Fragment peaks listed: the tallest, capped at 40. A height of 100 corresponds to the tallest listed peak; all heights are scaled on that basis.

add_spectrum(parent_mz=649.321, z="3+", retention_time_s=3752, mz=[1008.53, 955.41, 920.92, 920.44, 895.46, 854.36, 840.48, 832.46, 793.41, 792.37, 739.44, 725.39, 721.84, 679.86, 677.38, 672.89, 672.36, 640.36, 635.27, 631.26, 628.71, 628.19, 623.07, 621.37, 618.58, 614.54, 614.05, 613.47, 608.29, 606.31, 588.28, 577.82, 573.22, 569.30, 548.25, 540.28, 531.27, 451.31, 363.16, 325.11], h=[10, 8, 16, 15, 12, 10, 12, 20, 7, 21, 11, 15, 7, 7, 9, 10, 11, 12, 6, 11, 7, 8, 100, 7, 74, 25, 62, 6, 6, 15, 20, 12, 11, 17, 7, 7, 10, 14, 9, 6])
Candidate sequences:
- (tmtpro)-WDADQATEHGAWVR 99%
Modified residues: a TMTpro tag on the N-terminus | Chemical formula: C80[13C]7H125N23[15N]2O26 | Calculated monoisotopic mass: 1944.9403 Da | Share of listed intensity explained: 27% | Bonds covered: 9 of 13 | Protein: Pyridoxamine 5'-phosphate oxidase (KY5_3530, A0A291QAG1) | Location: 208-221 | Protein's organism: Streptomyces formicae | Measured neutral mass: 1944.941 Da
Assigned peaks: 363.16 -> y6++ | 531.27 -> y4 | 577.82 -> y10++ | 588.28 -> y5 | 606.31 -> b2 | 635.27 -> y11++ | 677.38 -> b3 | 679.86 -> b9++ | 725.39 -> y6 | 792.37 -> b4 | 793.41 -> b4 M+1 | 854.36 -> y7 | 920.44 -> b5 | 955.41 -> y8 | 1008.53 -> y9-H2O

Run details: This sample is of Streptomyces formicae origin. Experimental condition: material: whole-cell biomass; medium: SFM agar; time: 5 days growth. Enzymatic digestion was performed using trypsin. Mass spectrometer Orbitrap Eclipse, fragmentation CID. Fragment masses are of low resolution, good to about 0.5 m/z.